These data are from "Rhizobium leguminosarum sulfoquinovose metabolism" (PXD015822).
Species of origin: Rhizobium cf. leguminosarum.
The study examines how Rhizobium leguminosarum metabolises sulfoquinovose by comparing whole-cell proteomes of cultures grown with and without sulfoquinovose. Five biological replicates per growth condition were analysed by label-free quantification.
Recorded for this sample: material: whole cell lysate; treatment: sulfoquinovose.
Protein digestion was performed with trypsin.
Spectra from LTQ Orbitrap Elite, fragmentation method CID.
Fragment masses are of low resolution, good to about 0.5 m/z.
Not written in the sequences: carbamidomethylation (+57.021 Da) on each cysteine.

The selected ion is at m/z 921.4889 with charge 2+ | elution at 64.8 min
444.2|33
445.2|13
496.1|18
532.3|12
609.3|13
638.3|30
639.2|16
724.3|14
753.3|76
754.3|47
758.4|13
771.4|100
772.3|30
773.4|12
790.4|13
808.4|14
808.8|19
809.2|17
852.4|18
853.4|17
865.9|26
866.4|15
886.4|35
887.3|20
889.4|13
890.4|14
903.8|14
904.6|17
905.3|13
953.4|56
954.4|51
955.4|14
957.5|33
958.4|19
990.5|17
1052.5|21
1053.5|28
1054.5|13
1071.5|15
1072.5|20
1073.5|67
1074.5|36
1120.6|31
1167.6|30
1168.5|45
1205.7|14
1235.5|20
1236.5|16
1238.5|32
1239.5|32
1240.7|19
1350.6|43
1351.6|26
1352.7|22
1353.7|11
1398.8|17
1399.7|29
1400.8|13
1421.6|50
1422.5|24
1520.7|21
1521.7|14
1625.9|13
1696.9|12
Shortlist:
* LLTYLADVTVN(+0.98)GHPEAK, probability 90%
Chemical formula: C83H132N20O27 | Precursor mass error: +3.3 ppm | Intensity explained: 29% | Neutral mass: 1840.963 Da
Annotated peaks:
ion	m/z
y4	444.2
y6	638.3
y7	753.3
y8	852.4
y9	953.4
y10	1052.5
y11	1167.6
y12	1238.5
y15 2+	808.8
b7	790.4
b8	889.4
b9	990.5
b13	1398.8
b10-H2O	1071.5
y4 isotope	445.2
y6 isotope	639.2
y7 isotope	754.3